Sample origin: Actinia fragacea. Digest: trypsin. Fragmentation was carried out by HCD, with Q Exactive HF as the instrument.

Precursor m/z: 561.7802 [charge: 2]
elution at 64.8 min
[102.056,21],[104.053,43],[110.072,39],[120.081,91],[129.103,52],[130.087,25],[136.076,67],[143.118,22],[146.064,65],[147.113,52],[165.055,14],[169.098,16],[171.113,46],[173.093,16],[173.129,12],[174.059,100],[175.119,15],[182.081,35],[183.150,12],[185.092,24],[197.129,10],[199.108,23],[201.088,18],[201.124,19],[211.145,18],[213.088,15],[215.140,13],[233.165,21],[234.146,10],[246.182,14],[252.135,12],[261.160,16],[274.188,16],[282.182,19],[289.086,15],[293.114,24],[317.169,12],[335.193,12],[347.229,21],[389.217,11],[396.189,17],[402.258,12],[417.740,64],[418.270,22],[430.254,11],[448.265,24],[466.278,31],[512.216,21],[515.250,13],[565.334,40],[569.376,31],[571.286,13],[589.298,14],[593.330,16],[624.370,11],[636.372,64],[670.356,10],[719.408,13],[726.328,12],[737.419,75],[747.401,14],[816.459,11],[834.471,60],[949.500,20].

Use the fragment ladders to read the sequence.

The precursor appears at m/z 561.7802 with charge 2+; its neutral mass is 1121.546 Da.

y-ion ladder, read starting at the C-terminus, from H2O plus a proton (19.018):
y1 147.113: +128.095 = K
y2 246.182: +99.069 = V
y3 347.229: +101.047 = T
y4 418.270: +71.041 = A
y5 565.334: +147.064 = F
y6 636.372: +71.038 = A
y7 737.419: +101.047 = T
y8 834.471: +97.052 = P
y9 949.500: +115.029 = D
Intact peptide (MH+) less the final y ion: 173.05 = M with the terminal +42.01

b series read N-terminus first; origin at a proton (1.007):
b1 174.059: +173.052 = M with the terminal +42.01
b2 289.086: +115.027 = D

The matching sequence is (ac)-MDPTAFATVK, which has a calculated mass of 1121.543 Da.

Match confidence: 0.99
Assigned peaks: y1 = 147.113 | y2 = 246.182 | y3 = 347.229 | y4 = 418.270 | y5 = 565.334 | y6 = 636.372 | y7 = 737.419 | y8 = 834.471 | y8(2+) = 417.740 | y9 = 949.500 | b1 = 174.059 | b2 = 289.086 | y1-H2O = 129.103 | y1-NH3 = 130.087 | y7-H2O = 719.408 | y8-H2O = 816.459 | a1 = 146.064 | PT-CO internal = 171.113 | TA internal = 173.093 | TV-CO internal = 173.129 | DP-CO internal = 185.092 | PT internal = 199.108 | TV internal = 201.124 | DP internal = 213.088 | PTAFAT internal = 589.298 | imm(M) = 104.053 | imm(F) = 120.081